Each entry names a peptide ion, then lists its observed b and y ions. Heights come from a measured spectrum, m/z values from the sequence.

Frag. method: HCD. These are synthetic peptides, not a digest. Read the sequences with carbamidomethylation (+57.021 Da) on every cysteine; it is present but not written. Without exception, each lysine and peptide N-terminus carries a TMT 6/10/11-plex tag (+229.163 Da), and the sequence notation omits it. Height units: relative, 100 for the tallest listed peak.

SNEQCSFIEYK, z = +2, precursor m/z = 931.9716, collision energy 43
376.276 100 "y1"
560.288 94 "b3"
539.339 88 "y2"
317.202 70 "b1"
431.245 67 "b2"
688.346 64 "b4"
668.382 54 "y3"
935.409 53 "b6"
848.377 48 "b5"
1082.477 44 "b7"
781.466 22 "y4"
1195.562 17 "b8"
928.534 13 "y5"
1015.566 11 "y6"
1324.604 9 "b9"
1175.597 7 "y7"

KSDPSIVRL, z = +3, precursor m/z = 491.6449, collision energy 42
395.247 100 "b3^2"
684.440 54 "y6"
487.290 32 "b5^2"
543.832 10 "b6^2"
387.271 4 "y3"
443.774 4 "b4^2"
593.366 4 "b7^2"
294.218 3 "b1^2"
337.734 3 "b2^2"
288.203 2 "y2"
500.355 2 "y4"
587.388 2 "y5"
789.487 2 "b3"
132.102 1 "y1"
886.499 1 "y8"
973.572 1 "b5"

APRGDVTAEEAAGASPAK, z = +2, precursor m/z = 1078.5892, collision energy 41
544.366 100 "y3"
376.276 76 "y1"
726.410 63 "b5"
631.398 42 "y4"
301.207 38 "b1"
759.456 22 "y6"
663.846 18 "b11^2"
727.875 17 "b13^2"
554.361 13 "b3"
1126.605 12 "b9"
1255.648 12 "b10"
830.493 10 "y7"
901.530 10 "y8"
699.365 9 "b12^2"
702.435 8 "y5"
447.313 7 "y2"
611.383 7 "b4"
563.806 6 "b9^2"
763.394 5 "b14^2"
806.910 4 "b15^2"
1030.573 4 "y9"
926.526 3 "b7"
928.489 3 "y17^2"
1397.722 3 "b12"

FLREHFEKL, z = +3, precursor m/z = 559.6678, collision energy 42
618.402 100 "y3"
765.471 90 "y4"
489.360 81 "y2"
594.822 61 "b7^2"
377.239 55 "b1"
323.716 37 "b3^2"
902.530 31 "y5"
456.766 30 "b5^2"
451.768 22 "y5^2"
1031.572 21 "y6"
775.466 19 "b4"
530.300 17 "b6^2"
1188.636 15 "b7"
388.237 12 "b4^2"
594.340 12 "y7^2"
650.882 10 "y8^2"
646.424 9 "b3"
912.525 9 "b5"
132.102 7 "y1"

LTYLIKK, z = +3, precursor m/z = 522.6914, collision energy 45
720.449 100 "b4"
376.276 99 "y1"
607.365 99 "b3"
343.254 82 "b1"
444.302 80 "b2"
833.533 45 "b5"
612.410 35 "y6^2"
733.534 31 "y2"
846.618 25 "y3"
561.886 24 "y5^2"
480.355 22 "y4^2"
959.702 14 "y4"
423.812 13 "y3^2"
367.270 9 "y2^2"
1122.765 9 "y5"
595.899 6 "b6^2"
1223.813 6 "y6"